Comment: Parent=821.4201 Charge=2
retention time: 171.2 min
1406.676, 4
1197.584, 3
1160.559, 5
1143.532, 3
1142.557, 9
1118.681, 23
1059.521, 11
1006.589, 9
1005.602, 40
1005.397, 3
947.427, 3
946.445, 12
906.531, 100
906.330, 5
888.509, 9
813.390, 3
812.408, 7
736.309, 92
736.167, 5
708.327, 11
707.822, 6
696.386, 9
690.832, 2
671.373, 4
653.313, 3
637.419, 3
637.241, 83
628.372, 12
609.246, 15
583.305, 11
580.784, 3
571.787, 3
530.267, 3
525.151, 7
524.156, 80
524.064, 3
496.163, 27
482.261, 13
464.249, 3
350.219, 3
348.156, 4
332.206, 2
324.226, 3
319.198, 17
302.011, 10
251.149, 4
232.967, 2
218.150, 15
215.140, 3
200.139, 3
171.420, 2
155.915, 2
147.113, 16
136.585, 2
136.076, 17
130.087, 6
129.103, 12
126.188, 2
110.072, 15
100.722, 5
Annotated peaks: 147.11 y1 +K, 218.15 y2 +A, 319.20 y3 +T, 482.26 y4 +Y, 583.31 y5 +T, 696.39 y6 +L, 906.53 y8 +PI, 1005.60 y9 +V, 1118.68 y10 +L, 628.37 y11(2+) +H, 524.16 b4, 637.24 b5 +L, 736.31 b6 +V, 946.45 b8 +PI, 1059.52 b9 +L, 530.27 b9(2+), 129.10 y1-H2O, 130.09 y1-NH3, 200.14 y2-H2O, 464.25 y4-H2O, 888.51 y8-H2O, 1142.56 b10-H2O, 571.79 b10-H2O(2+), 653.31 b11-H2O(2+), 1406.68 b12-H2O, 496.16 a4, 609.25 a5, 812.41 precursor-H2O(2+), 215.14 LT internal, 251.15 HL internal, 324.23 PIL internal, 350.22 HLV internal, 110.07 immonium H, 136.08 immonium Y
Proposed peptide: C[+57.0215]N[-17.0265]EHLVPILTYTAK
Posterior probability: 0.75
Alternatives: none of these [0.25]
Neutral mass: 1640.826 Da

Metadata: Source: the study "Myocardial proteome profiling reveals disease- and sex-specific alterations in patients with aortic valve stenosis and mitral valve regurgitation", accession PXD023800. Sample species: Homo sapiens. SDS lysis, bead homogenisation, SP3 clean-up, trypsin/LysC digestion, StageTips; pooled peptide reference; nanoLC C18 200-min gradient; Q Exactive HF-X Top20 DDA (reference) or Orbitrap Fusion (individual samples); label-free. Recorded for this sample: run type: pooled QC; method: Q Exactive HF-X, label-free data-dependent acquisition, unfractionated. Enzymatic digestion was performed using trypsin. Fragment ions were generated by HCD.